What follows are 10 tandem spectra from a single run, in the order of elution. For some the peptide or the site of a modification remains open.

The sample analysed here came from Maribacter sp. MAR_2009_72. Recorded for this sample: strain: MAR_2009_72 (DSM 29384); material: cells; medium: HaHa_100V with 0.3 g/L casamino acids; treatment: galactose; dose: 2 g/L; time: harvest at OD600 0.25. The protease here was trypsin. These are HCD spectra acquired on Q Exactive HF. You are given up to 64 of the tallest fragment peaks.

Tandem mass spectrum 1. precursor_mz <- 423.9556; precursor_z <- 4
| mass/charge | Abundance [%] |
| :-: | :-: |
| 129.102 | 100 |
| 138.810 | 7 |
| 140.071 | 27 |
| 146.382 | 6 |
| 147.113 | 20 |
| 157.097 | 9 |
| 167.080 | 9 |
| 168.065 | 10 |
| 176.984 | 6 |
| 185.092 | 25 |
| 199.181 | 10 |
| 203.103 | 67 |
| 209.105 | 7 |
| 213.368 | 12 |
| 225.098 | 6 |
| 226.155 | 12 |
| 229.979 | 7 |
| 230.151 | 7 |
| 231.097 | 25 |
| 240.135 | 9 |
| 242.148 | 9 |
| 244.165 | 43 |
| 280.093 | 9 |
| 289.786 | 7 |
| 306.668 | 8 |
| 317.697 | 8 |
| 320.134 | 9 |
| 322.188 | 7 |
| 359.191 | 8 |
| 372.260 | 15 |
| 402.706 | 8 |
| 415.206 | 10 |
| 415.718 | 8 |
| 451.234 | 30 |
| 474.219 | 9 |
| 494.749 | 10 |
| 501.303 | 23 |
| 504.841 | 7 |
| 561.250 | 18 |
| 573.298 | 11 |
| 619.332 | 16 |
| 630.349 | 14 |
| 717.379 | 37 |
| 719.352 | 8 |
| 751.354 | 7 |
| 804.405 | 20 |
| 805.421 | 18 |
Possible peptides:
* TETKEDSPSSEEKPK picked at isotope +1 (very strong, 99%)
Order taken from the database: T1-E2, T3-D6
Explained peaks:
m/z 129.102: y1-H2O
m/z 147.113: y1
m/z 157.097: int SP-CO
m/z 167.080: int SP-H2O
m/z 185.092: int SP
m/z 203.103: a2
m/z 226.155: y2-H2O
m/z 230.151: int TK
m/z 231.097: b2
m/z 242.148: y4-H2O²⁺
m/z 244.165: y2
m/z 306.668: y5-H2O²⁺
m/z 359.191: y6²⁺
m/z 372.260: y3
m/z 402.706: y7²⁺
m/z 451.234: y8²⁺
m/z 474.219: int TKED
m/z 494.749: y9²⁺
m/z 501.303: y4
m/z 630.349: y5
m/z 717.379: y6
m/z 804.405: y7

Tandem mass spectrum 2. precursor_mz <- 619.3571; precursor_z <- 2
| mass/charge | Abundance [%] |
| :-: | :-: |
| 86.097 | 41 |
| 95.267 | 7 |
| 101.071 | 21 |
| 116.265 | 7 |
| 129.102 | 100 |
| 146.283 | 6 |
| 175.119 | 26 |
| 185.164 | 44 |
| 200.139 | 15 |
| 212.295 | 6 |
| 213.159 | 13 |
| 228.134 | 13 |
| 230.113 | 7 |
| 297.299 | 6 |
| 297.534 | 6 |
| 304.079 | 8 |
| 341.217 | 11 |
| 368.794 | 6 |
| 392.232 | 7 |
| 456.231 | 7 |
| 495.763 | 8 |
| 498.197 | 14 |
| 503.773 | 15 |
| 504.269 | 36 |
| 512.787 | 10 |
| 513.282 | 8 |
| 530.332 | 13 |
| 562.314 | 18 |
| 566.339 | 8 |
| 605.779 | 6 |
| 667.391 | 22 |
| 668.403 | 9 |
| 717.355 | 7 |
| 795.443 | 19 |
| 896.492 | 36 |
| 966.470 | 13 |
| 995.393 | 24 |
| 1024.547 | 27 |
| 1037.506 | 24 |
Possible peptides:
* IVQTQHEIIR picked at isotope +1 (very strong, 99%)
Order taken from the database: E7-I9
Explained peaks:
m/z 86.097: imm. L/I
m/z 101.071: imm. Q
m/z 175.119: y1
m/z 185.164: a2
m/z 200.139: int VQ-CO
m/z 213.159: b2
m/z 228.134: int VQ
m/z 230.113: int QT
m/z 341.217: b3
m/z 503.773: y8-H2O²⁺
m/z 504.269: y8-NH3²⁺
m/z 512.787: y8²⁺
m/z 530.332: y4
m/z 562.314: y9²⁺
m/z 667.391: y5
m/z 795.443: y6
m/z 896.492: y7
m/z 1024.547: y8

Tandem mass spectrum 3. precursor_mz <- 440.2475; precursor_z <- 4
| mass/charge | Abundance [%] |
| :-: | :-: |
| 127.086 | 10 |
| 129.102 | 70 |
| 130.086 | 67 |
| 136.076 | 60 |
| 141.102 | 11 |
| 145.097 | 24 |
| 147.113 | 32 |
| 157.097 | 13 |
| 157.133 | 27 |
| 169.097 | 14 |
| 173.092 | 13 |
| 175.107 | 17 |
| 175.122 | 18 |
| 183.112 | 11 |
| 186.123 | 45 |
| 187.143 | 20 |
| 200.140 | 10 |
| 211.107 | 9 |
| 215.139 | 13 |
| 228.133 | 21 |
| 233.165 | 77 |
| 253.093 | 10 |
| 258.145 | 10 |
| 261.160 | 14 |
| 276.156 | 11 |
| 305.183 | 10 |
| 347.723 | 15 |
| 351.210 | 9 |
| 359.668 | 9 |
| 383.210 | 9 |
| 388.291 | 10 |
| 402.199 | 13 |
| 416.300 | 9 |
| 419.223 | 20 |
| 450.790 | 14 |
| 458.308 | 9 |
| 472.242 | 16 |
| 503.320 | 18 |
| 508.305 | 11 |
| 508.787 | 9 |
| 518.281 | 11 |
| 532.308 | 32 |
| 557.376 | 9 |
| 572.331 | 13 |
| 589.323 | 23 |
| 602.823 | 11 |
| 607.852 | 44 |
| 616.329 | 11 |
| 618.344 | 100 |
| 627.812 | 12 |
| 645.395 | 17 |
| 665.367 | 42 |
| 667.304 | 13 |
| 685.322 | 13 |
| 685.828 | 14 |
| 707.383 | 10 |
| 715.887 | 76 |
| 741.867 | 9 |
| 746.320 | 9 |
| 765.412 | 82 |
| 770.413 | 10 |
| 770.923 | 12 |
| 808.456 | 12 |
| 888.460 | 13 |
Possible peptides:
* INVTDAQDRNTLIKR picked at isotope +1 (very strong, 99%)
Order taken from the database: I1-N2, R9-L12, I13-K14
Explained peaks:
m/z 175.122: y1
m/z 200.140: a2
m/z 211.107: b2-NH3
m/z 228.133: b2
m/z 416.300: y3
m/z 450.790: y7²⁺
m/z 508.305: y8²⁺
m/z 572.331: y9²⁺
m/z 607.852: y10²⁺
m/z 665.367: y11²⁺
m/z 707.383: y12-NH3²⁺
m/z 715.887: y12²⁺
m/z 765.412: y13²⁺

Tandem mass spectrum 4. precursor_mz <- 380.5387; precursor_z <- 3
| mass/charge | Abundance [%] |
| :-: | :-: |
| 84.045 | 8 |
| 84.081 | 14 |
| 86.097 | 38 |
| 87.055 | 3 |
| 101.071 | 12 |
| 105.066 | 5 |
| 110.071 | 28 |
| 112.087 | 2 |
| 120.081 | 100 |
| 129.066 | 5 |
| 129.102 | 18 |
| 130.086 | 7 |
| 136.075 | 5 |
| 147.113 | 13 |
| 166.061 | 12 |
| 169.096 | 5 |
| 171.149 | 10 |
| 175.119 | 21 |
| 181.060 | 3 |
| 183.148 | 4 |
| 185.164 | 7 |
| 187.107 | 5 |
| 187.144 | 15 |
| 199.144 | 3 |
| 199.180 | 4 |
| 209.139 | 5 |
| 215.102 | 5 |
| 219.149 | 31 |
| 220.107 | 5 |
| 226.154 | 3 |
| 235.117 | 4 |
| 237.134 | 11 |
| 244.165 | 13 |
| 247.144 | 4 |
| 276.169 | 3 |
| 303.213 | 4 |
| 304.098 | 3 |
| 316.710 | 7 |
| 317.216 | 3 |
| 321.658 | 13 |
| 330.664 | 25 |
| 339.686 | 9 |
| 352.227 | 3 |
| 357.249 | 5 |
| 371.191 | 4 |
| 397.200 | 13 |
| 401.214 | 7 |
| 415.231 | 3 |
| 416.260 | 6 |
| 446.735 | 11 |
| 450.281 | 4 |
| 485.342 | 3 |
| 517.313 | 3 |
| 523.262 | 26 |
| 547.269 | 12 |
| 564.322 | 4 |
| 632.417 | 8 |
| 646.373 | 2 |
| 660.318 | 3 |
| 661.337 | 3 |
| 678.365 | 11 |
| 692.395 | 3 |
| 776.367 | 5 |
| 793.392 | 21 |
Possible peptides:
* FVVDNNFKR picked at isotope +1 (very strong, 99%)
Source protein: Asparagine--tRNA ligase (asnS, A0ABY0USP5)
Order taken from the database: F1-V2
Explained peaks:
m/z 84.081: imm. K-NH3
m/z 87.055: imm. N
m/z 112.087: imm. R-NH3
m/z 120.081: imm. F
m/z 175.119: y1
m/z 219.149: a2
m/z 247.144: b2
m/z 303.213: y2
m/z 339.686: y5²⁺
m/z 397.200: y6²⁺
m/z 446.735: y7²⁺
m/z 450.281: y3
m/z 564.322: y4
m/z 661.337: y5-NH3
m/z 678.365: y5
m/z 776.367: y6-NH3
m/z 793.392: y6

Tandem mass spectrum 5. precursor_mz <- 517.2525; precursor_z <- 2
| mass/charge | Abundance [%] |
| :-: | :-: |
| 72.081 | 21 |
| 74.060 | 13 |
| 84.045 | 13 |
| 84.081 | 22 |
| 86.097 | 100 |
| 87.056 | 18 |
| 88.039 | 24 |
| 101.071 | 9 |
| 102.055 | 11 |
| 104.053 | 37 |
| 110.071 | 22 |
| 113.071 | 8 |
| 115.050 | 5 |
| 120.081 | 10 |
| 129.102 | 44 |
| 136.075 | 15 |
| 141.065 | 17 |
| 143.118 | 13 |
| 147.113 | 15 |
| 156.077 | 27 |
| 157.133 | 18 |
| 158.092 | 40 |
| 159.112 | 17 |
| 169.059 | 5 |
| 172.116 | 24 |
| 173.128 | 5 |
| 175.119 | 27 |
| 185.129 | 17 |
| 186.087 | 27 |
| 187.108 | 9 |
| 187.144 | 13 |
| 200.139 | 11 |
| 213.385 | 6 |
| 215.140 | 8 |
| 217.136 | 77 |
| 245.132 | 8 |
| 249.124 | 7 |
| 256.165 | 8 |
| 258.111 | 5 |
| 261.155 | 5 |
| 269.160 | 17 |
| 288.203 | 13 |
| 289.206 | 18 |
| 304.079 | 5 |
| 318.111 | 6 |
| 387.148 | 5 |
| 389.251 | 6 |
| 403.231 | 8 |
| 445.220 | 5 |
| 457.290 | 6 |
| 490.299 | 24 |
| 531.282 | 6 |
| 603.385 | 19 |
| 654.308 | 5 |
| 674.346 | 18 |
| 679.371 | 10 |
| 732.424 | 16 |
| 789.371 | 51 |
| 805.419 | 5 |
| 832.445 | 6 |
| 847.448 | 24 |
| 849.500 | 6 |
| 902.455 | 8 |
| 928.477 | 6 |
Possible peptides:
* MIDE[Methyl]QVER (strong, 90%)
Order taken from the database: V6-E7
Explained peaks:
m/z 72.081: imm. V
m/z 84.045: imm. E-H2O
m/z 86.097: imm. L/I
m/z 88.039: imm. D
m/z 101.071: imm. Q
m/z 102.055: imm. E
m/z 104.053: imm. M
m/z 158.092: y1-NH3
m/z 175.119: y1
m/z 217.136: a2
m/z 245.132: b2
m/z 387.148: int DE[Methyl]Q
m/z 403.231: y3
m/z 531.282: y4
m/z 674.346: y5
m/z 789.371: y6
m/z 902.455: y7

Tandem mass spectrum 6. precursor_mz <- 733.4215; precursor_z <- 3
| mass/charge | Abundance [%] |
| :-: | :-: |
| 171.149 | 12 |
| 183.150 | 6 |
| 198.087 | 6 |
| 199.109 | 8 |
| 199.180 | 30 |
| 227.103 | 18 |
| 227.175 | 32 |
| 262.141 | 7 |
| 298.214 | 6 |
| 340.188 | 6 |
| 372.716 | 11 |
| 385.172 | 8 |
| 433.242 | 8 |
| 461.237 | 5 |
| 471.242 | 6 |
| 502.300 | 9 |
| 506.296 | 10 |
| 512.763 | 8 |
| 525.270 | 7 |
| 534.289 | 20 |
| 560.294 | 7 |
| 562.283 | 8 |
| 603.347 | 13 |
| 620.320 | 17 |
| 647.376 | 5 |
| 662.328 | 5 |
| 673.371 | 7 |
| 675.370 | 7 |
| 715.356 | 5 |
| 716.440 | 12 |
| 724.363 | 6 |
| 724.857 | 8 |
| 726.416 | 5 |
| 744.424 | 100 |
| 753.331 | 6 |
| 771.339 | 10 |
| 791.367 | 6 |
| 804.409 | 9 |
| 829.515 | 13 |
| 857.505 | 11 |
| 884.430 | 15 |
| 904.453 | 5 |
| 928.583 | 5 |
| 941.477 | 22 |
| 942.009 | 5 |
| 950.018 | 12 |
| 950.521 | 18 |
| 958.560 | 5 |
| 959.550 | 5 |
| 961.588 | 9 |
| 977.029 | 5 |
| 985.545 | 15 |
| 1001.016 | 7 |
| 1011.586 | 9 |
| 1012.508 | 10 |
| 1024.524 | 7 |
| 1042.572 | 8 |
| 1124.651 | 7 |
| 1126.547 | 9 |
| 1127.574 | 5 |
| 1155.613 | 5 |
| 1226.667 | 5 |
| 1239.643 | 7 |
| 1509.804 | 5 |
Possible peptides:
* LLAPAREPLYNTLPITGGTAK picked at isotope +2 (very strong, 99%)
Order taken from the database: P4-L9, G17-K21
Explained peaks:
m/z 199.109: int EP-CO
m/z 199.180: a2
m/z 227.103: int EP
m/z 227.175: b2
m/z 298.214: b3
m/z 340.188: int EPL
m/z 372.716: y8²⁺
m/z 433.242: y5
m/z 534.289: y6
m/z 647.376: y7
m/z 726.416: y8-H2O
m/z 744.424: y8
m/z 857.505: y9
m/z 950.018: y18²⁺
m/z 950.521: y18²⁺ M+1
m/z 958.560: y10
m/z 961.588: b9
m/z 977.029: y19-NH3²⁺
m/z 985.545: y19²⁺
m/z 1124.651: b10

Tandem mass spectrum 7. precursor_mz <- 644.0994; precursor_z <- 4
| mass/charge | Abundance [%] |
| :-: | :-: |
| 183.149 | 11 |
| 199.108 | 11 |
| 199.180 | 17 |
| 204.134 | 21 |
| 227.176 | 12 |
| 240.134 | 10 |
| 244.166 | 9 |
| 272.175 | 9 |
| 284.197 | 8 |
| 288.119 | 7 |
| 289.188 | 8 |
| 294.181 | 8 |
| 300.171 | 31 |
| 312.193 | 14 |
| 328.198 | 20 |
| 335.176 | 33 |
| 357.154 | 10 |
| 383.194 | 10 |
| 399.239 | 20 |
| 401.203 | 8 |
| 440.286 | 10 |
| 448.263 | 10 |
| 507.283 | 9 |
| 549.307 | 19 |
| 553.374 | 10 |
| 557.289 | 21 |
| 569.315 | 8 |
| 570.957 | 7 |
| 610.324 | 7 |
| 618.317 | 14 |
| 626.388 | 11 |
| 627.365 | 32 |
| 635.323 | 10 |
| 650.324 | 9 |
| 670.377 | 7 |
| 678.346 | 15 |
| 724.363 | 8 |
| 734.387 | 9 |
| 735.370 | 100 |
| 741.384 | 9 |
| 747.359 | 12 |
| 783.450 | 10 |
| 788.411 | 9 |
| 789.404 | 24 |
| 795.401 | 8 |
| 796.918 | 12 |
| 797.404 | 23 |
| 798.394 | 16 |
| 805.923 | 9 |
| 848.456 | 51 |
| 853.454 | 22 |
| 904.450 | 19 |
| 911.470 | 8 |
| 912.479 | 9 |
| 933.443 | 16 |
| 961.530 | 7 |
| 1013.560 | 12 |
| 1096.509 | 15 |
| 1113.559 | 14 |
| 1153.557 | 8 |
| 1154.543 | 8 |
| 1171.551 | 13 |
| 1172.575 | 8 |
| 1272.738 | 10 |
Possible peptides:
* QALKDANAETEKPTLIIGETIMGK picked at isotope +2 (strong, 90%)
Order taken from the database: Q1-N7, A8-E11, P13-L15, G23-K24
Explained peaks:
m/z 199.108: int PT
m/z 199.180: int LI-CO
m/z 204.134: y2
m/z 227.176: int LI
m/z 284.197: int IIG
m/z 288.119: int GET
m/z 294.181: int PTL-H2O
m/z 312.193: int PTL
m/z 335.176: y3
m/z 401.203: int IGET
m/z 440.286: int KPTL
m/z 448.263: y4
m/z 549.307: y5
m/z 610.324: b6-NH3
m/z 650.324: b12²⁺
m/z 678.346: y6
m/z 724.363: b7-NH3
m/z 735.370: y7
m/z 741.384: b7
m/z 795.401: b8-NH3
m/z 796.918: b15-H2O²⁺
m/z 797.404: b15-NH3²⁺
m/z 805.923: b15²⁺
m/z 848.456: y8
m/z 853.454: b16-H2O²⁺
m/z 961.530: y9
m/z 1153.557: b11-H2O
m/z 1154.543: b11-NH3
m/z 1171.551: b11
m/z 1272.738: y12

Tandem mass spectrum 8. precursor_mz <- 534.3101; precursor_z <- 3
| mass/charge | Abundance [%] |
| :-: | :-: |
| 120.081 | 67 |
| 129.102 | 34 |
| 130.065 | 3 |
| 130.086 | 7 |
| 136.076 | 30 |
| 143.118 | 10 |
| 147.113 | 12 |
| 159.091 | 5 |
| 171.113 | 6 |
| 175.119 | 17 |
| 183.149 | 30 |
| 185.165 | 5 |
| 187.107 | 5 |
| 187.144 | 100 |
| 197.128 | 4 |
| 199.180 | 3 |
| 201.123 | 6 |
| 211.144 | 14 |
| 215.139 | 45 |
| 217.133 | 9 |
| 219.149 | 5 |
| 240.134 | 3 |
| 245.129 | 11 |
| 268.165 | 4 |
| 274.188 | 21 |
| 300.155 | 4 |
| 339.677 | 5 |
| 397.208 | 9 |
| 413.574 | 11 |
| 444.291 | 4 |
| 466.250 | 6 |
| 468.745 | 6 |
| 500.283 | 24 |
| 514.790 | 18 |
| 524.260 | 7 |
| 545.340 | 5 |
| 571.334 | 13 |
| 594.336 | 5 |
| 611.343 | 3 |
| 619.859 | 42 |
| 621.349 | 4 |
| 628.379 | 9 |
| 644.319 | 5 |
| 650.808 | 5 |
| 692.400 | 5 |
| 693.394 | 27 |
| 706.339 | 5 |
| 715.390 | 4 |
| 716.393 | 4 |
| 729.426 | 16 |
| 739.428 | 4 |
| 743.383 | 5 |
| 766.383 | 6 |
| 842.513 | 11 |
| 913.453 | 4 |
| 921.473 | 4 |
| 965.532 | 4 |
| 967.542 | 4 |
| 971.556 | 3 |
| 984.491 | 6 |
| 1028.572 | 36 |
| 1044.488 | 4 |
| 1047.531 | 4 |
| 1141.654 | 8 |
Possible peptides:
* TLFPIGELTKPEVR picked at isotope +1 (very strong, 99%)
Source protein: tRNA-specific 2-thiouridylase MnmA (mnmA, A0A223V7H5)
Order taken from the database: T1-L2, P11-E12
Explained peaks:
m/z 120.081: imm. F
m/z 143.118: int IG-CO
m/z 171.113: int IG
m/z 175.119: y1
m/z 183.149: int PI-CO
m/z 187.144: a2
m/z 197.128: b2-H2O
m/z 211.144: int PI
m/z 215.139: b2
m/z 217.133: int FP-CO
m/z 245.129: int FP
m/z 268.165: int PIG
m/z 274.188: y2
m/z 300.155: int IGE
m/z 397.208: int PIGE
m/z 413.574: y11³⁺
m/z 500.283: y4
m/z 514.790: y9²⁺
m/z 571.334: y10²⁺
m/z 611.343: int PIGELT
m/z 619.859: y11²⁺
m/z 628.379: y5
m/z 693.394: y12²⁺
m/z 729.426: y6
m/z 842.513: y7
m/z 971.556: y8
m/z 1028.572: y9
m/z 1141.654: y10

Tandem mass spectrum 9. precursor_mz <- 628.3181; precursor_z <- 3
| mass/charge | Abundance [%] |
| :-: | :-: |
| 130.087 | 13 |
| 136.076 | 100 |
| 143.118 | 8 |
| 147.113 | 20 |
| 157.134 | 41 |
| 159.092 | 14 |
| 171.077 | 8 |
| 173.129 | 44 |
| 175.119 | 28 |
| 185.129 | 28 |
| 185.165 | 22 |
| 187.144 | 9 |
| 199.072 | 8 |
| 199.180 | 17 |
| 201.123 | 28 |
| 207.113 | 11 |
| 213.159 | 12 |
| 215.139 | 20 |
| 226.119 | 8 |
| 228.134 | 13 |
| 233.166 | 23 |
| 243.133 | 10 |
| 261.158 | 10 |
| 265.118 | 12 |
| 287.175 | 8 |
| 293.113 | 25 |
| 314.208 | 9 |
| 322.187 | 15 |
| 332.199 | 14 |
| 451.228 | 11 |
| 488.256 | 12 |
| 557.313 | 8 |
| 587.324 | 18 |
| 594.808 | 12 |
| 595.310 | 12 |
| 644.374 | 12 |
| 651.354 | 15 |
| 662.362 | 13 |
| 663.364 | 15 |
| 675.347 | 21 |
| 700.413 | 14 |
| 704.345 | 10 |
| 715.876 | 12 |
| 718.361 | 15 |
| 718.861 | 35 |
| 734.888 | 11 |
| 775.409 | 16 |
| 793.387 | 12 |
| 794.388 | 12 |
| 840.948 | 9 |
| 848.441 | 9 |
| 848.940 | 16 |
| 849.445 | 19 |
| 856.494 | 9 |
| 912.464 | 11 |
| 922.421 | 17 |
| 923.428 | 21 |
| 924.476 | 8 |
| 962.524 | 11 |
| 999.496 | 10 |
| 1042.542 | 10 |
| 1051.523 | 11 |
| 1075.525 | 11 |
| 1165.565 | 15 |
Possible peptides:
* ESAYEILNEKIDEAEK picked at isotope +2 (moderate, 80%)
Explained peaks:
m/z 130.087: y1-NH3
m/z 136.076: imm. Y
m/z 147.113: y1
m/z 199.072: b2-H2O
m/z 594.808: y10²⁺
m/z 595.310: y10²⁺ M+1
m/z 651.354: y11²⁺
m/z 704.345: y6
m/z 715.876: y12²⁺
m/z 794.388: b14-H2O²⁺
m/z 1075.525: y9

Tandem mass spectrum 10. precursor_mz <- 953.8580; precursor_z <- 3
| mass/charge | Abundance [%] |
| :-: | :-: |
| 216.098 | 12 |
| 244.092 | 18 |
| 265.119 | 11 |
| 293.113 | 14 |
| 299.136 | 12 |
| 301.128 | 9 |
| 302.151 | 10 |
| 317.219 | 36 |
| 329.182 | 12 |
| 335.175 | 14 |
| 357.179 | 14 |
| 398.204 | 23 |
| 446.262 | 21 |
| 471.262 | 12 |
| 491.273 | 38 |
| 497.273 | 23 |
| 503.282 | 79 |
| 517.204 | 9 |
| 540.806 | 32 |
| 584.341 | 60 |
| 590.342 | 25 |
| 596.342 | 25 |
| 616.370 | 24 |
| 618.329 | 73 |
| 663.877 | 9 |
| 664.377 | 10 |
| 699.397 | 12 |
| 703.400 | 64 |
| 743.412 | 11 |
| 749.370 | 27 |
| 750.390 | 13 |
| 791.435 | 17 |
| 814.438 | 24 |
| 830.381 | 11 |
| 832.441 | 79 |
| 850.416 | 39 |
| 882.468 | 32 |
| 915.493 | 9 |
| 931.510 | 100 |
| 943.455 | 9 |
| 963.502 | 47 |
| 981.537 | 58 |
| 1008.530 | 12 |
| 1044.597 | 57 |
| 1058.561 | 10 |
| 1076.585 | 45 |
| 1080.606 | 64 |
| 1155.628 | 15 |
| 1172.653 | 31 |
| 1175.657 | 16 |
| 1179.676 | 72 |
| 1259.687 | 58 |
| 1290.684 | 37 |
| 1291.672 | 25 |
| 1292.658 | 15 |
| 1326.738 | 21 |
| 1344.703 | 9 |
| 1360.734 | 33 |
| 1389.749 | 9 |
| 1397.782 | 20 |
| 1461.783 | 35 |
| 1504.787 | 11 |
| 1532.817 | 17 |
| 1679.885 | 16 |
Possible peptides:
* KVNELPSNVVVFATTSQLVESIGEGLK picked at isotope +1 (very strong, 99%)
Order taken from the database: K1-E4, P6-N8, G25-K27
Explained peaks:
m/z 216.098: int SQ
m/z 244.092: int NE
m/z 299.136: int PSN
m/z 317.219: y3
m/z 329.182: int SQL
m/z 357.179: int NEL
m/z 398.204: int PSNV
m/z 446.262: y4
m/z 471.262: b4
m/z 491.273: b9²⁺
m/z 497.273: int PSNVV
m/z 503.282: y5
m/z 540.806: b10²⁺
m/z 584.341: b5
m/z 590.342: b11²⁺
m/z 596.342: int PSNVVV
m/z 616.370: y6
m/z 663.877: b12²⁺
m/z 664.377: b12²⁺ M+1
m/z 699.397: b13²⁺
m/z 703.400: y7
m/z 791.435: b15-H2O²⁺
m/z 814.438: y8-H2O
m/z 832.441: y8
m/z 882.468: b8
m/z 931.510: y9
m/z 981.537: b9
m/z 1044.597: y10
m/z 1080.606: b10
m/z 1155.628: y11-NH3
m/z 1172.653: y11
m/z 1179.676: b11
m/z 1259.687: y12
m/z 1291.672: b25-NH3²⁺
m/z 1326.738: b12
m/z 1360.734: y13
m/z 1397.782: b13
m/z 1461.783: y14
m/z 1532.817: y15
m/z 1679.885: y16